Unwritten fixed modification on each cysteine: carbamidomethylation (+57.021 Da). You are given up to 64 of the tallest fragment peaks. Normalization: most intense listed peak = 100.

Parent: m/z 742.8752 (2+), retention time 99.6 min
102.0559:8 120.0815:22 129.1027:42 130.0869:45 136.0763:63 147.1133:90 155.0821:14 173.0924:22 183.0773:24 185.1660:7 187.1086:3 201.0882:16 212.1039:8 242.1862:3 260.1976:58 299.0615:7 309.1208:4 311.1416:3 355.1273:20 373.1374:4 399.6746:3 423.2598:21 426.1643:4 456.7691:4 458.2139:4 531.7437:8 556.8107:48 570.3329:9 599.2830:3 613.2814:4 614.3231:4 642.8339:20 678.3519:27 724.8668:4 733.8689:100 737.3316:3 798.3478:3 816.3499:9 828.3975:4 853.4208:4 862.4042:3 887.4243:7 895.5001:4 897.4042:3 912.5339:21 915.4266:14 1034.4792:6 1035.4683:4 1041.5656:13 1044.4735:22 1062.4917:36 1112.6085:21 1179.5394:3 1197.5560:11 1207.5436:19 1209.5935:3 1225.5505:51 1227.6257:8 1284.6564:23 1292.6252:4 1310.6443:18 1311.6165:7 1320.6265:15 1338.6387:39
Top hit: EAGDAESRVFYLK
Match confidence: 98%
Modifications: none
Precursor error: +3.5 ppm
Matched intensity: 92%
Protein's organism: Homo sapiens
Neutral mass: 1483.736 Da
Peak assignments: 147.1133 y1+, 260.1976 y2+, 423.2598 y3+, 570.3329 y4+, 912.5339 y7+, 456.7691 y7++, 1041.5656 y8+, 1112.6085 y9+, 556.8107 y9++, 1227.6257 y10+, 614.3231 y10++, 1284.6564 y11+, 642.8339 y11++, 678.3519 y12++, 201.0882 b2+, 373.1374 b4+, 816.3499 b8+, 915.4266 b9+, 458.2139 b9++, 1062.4917 b10+, 531.7437 b10++, 1225.5505 b11+, 613.2814 b11++, 1338.6387 b12+, 129.1027 y1-H2O+, 130.0869 y1-NH3+, 242.1862 y2-H2O+, 895.5001 y7-NH3+, 183.0773 b2-H2O+, 355.1273 b4-H2O+, 426.1643 b5-H2O+, 798.3478 b8-H2O+, 399.6746 b8-H2O++, 897.4042 b9-H2O+, 1044.4735 b10-H2O+, 1207.5436 b11-H2O+, 1320.6265 b12-H2O+, 102.0559 a1+, 173.0924 a2+, 887.4243 a9+, 1197.5560 a11+, 1310.6443 a12+, 733.8689 precursor-H2O++, 311.1416 int(FY), 120.0815 F immonium, 136.0763 Y immonium

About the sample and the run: Species: Homo sapiens. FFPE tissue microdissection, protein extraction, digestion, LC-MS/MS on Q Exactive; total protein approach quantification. Conditions of this sample: material: colorectal tissue, microdissected cells (FFPE); clinical group: adenoma. Cleaved with trypsin. Fragmented by HCD.